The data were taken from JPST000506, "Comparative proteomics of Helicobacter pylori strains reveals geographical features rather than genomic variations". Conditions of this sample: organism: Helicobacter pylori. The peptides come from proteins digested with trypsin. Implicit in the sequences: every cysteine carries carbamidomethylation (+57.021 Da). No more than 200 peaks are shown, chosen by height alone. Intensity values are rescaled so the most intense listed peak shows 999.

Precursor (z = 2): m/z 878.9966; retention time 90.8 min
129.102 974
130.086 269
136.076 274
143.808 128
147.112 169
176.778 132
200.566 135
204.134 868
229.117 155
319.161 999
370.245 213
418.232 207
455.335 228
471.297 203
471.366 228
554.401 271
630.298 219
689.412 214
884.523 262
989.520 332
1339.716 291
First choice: KAGILVWDLITEVN(deam)GK (90%)
Modified residues: deamidation on N14 | Calculated monoisotopic mass: 1755.9771 Da | Explained intensity: 62% | Cleavages seen: 6 of 15 | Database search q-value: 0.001 | Precursor neutral mass: 1755.979 Da | Order taken from the database: K1-I4, L5-W7, D8-E12
Assignments: 129.102 (y1-H2O); 130.086 (y1-NH3); 147.112 (y1); 204.134 (y2); 229.117 (internal DL); 319.161 (y3); 370.245 (b4); 418.232 (y4); 989.520 (y9)